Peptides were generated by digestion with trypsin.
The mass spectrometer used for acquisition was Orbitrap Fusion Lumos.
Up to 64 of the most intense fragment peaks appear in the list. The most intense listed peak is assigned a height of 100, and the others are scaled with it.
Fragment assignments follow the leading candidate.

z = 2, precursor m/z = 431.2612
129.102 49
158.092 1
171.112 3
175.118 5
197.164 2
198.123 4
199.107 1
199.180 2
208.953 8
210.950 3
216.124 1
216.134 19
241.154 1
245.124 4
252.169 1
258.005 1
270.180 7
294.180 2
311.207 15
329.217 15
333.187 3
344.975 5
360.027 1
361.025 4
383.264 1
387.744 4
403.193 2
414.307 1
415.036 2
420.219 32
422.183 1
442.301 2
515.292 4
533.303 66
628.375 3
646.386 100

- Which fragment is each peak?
  y6 (646.386), y5 (533.303), y4 (420.219), b2 (216.134), b3-H2O (311.207), b3 (329.217), y1 (175.118), y7^2+ (387.744), y5-H2O (515.292), b2-H2O (198.123), y2-NH3 (245.124), y3 (333.187), y6-H2O (628.375), y4-NH3 (403.193), b4 (442.301), y1-NH3 (158.092), a4 (414.307), b2-NH3 (199.107)

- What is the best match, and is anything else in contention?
  * SKLLSASR, high

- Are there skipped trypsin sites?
  n = 1; after K2.